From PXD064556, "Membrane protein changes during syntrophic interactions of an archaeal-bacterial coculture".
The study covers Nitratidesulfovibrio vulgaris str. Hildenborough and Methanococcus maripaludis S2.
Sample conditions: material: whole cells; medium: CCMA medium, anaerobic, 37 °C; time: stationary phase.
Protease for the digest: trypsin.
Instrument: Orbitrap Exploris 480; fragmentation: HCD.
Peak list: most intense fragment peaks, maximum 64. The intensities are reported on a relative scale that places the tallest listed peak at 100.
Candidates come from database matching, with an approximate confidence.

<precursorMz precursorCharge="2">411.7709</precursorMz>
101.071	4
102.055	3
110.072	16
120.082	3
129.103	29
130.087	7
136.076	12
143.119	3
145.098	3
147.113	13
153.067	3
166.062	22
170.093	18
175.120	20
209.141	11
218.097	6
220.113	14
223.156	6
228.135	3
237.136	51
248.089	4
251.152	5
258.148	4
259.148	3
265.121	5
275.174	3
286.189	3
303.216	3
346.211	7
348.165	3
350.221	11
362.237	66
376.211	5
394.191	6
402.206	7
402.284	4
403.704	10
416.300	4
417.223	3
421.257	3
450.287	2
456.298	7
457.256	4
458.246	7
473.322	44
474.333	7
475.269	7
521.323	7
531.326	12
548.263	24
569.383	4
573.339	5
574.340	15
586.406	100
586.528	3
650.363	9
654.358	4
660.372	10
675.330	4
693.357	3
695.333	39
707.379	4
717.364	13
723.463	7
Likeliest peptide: VHIAVKR
Probability: 99%
Elemental formula: C37H67N13O8
Calculated mass: 821.5236 Da
Mass error: +4.5 ppm
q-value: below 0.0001
Observed mass: 821.527 Da
Residues the ladder does not order: none
Matched peaks:
  110.072 immonium H
  175.120 y1
  209.141 a2
  223.156 int(HI-28)
  237.136 b2
  251.152 int(HI)
  286.189 y2-17
  303.216 y2
  350.221 b3
  362.237 y6^2
  402.284 y3
  421.257 b4
  456.298 y4-17
  473.322 y4
  569.383 y5-17
  586.406 y5
  723.463 y6